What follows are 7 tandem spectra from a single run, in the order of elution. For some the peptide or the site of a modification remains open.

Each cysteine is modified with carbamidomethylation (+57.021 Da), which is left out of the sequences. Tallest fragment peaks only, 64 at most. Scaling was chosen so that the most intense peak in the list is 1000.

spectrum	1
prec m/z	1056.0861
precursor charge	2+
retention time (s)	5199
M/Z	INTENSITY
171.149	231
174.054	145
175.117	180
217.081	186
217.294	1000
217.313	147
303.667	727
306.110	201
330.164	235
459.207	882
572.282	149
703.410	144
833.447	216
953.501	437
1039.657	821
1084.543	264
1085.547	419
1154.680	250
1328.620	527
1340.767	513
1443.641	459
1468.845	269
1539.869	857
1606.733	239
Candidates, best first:
1. TDIEIAQSVDLRPITNVVK - 90%
Bond coverage: 8 of 18 | Precursor neutral mass: 2110.158 Da
Peaks accounted for: b2 217.081, b3 330.164, b4 459.207, b5 572.282, y9 1039.657, y10 1154.680, y12 1340.767, y13 1468.845, y14 1539.869

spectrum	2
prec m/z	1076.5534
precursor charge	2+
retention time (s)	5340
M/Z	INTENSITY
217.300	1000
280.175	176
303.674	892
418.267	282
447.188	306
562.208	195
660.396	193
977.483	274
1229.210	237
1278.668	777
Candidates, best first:
1. KAPSFDDLSTSTEILETGIK - 60%
Precursor neutral mass: 2151.092 Da
Peaks accounted for: y4 418.267, internal PSFD 447.188, y6 660.396, y12 1278.668

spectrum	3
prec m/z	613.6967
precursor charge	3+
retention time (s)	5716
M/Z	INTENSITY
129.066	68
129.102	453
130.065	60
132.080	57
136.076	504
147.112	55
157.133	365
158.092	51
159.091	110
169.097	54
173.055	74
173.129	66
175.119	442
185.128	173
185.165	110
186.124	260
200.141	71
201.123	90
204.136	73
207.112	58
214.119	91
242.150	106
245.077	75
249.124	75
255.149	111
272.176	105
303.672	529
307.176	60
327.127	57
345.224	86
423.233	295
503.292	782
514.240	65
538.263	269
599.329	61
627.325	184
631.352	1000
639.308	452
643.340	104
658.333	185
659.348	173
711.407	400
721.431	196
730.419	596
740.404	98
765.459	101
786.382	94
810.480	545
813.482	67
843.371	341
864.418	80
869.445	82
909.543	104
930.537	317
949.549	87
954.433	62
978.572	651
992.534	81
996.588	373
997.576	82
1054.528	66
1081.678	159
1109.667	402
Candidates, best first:
1. NVIRLDVVSLVQGTGIR - 99%
Bond coverage: 10 of 16 | Precursor neutral mass: 1838.068 Da
Peaks accounted for: y1-NH3 158.092, internal SL-CO 173.129, y1 175.119, a2 186.124, internal SL 201.123, b2 214.119, y6-H2O^2+ 307.176, y3 345.224, y5 503.292, y6 631.352, b6 711.407, y7 730.419, b7 810.480, y15^2+ 813.482, b8 909.543, y9 930.537, b9-H2O 978.572, b9 996.588, a10 1081.678, b10 1109.667
Looks chimeric with: AGFTHLLEQGFTDTFR/3 at m/z 613.97, with b2 129.066, y3 423.233, b5 514.240, y4 538.263, b6 627.325, y5 639.308, b7 740.404, y6 786.382, b8 869.445, b10 1054.528

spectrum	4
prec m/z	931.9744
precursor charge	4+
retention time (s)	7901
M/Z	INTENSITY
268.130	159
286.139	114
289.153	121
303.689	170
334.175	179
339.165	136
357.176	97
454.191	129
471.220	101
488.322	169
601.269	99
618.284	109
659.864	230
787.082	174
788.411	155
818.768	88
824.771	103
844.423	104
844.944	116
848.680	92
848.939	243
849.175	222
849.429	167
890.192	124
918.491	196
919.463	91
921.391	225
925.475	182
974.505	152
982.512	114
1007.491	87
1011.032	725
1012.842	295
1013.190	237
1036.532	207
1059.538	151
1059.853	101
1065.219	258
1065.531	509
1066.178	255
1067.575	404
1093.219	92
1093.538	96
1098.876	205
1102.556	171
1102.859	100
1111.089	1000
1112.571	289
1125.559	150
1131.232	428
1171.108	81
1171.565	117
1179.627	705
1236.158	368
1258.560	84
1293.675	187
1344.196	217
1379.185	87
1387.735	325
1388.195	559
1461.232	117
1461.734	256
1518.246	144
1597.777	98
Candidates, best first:
1. GIYPTSANFSTDLHSLGQFIQEGNRNLFETVIR - 99%
Bond coverage: 19 of 32 | Precursor neutral mass: 3723.868 Da
Peaks accounted for: internal PTS-H2O 268.130, internal PTS 286.139, b3 334.175, internal PTSA 357.176, internal PTSAN 471.220, y4 488.322, internal PTSANF 618.284, y11^2+ 659.864, y13^2+ 788.411, y14^2+ 844.944, y30^4+ 848.680, y15^2+ 918.491, y24^3+ 925.475, y25^3+ 974.505, y16^2+ 982.512, y17^2+ 1011.032, y28^3+ 1065.219, y18^2+ 1067.575, y29^3+ 1098.876, y19-NH3^2+ 1102.556, y19^2+ 1111.089, y30^3+ 1131.232, y20-NH3^2+ 1171.108, y20^2+ 1179.627, y21^2+ 1236.158, y22^2+ 1293.675, y23^2+ 1344.196, y24-NH3^2+ 1379.185, y24^2+ 1387.735, y25^2+ 1461.232, y25^2+ isotope 1461.734, y26^2+ 1518.246

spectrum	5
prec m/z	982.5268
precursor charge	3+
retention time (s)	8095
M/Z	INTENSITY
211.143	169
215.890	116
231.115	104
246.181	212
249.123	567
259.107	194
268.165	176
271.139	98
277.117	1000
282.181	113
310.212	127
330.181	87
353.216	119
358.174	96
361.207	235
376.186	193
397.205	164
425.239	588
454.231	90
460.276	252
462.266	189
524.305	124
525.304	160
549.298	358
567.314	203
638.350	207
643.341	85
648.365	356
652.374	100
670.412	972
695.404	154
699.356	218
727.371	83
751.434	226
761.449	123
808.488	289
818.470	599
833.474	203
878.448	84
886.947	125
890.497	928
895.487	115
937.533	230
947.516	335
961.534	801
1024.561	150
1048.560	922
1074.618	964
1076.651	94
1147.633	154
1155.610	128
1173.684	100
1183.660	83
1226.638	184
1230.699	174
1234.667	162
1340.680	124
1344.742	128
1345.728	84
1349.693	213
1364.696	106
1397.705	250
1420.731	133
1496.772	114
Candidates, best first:
1. EFVPAVEKGLIESMANGVLAGYPIVDVK - 99%
Bond coverage: 15 of 27 | Precursor neutral mass: 2944.559 Da
Peaks accounted for: internal PI 211.143, y2 246.181, a2 249.123, b2-H2O 259.107, internal VPA 268.165, internal NGV 271.139, b2 277.117, internal PIV 310.212, b3-H2O 358.174, y3 361.207, b3 376.186, internal PAVE 397.205, internal PIVD 425.239, y4 460.276, internal PIVDV 524.305, internal PAVEK 525.304, b6 643.341, y6 670.412, y7 833.474, b17^2+ 886.947, y8 890.497, y9 961.534, y10 1074.618, y11 1173.684, b11 1183.660, y12 1230.699, y13 1344.742

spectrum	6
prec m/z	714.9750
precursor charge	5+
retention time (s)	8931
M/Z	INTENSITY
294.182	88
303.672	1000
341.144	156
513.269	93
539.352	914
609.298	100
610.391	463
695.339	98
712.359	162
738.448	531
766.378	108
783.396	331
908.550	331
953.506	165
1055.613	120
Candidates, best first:
1. QLGVDAQAVALGNPNEETAFVLDYFGIQAPPVVK - 90%
Bond coverage: 9 of 33 | Precursor neutral mass: 3569.839 Da
Peaks accounted for: internal PPV 294.182, internal PNE 341.144, b5 513.269, y5 539.352, y6 610.391, b7-NH3 695.339, b7 712.359, y7 738.448, b8-NH3 766.378, b8 783.396, y9 908.550, b10 953.506, y10 1055.613

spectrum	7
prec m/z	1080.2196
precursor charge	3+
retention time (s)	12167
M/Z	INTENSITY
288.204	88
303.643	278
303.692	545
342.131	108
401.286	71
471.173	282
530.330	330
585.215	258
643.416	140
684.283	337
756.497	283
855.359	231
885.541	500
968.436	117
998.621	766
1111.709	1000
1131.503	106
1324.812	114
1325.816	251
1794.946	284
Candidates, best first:
1. AGVDSFYDIYVDVPDEENVILEILELLR - 90%
Bond coverage: 12 of 27 | Precursor neutral mass: 3237.637 Da
Peaks accounted for: y2 288.204, internal PDE 342.131, y3 401.286, internal PDEE 471.173, y4 530.330, internal PDEEN 585.215, y5 643.416, internal PDEENV 684.283, y6 756.497, b8 855.359, y7 885.541, b9 968.436, y8 998.621, y9 1111.709, b10 1131.503, y11 1324.812

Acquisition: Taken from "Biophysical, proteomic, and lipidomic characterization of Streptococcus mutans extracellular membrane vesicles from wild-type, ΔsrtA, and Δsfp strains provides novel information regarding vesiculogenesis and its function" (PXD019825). Sample origin: Streptococcus mutans serotype C. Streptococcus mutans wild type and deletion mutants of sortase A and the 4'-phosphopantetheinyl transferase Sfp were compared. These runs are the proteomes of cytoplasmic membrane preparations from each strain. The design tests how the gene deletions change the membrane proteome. Recorded for this sample: material: cytoplasmic membrane; medium: Terleckyj defined medium; genotype: wild type. Cleavage enzyme: trypsin. Recorded on Q Exactive HF.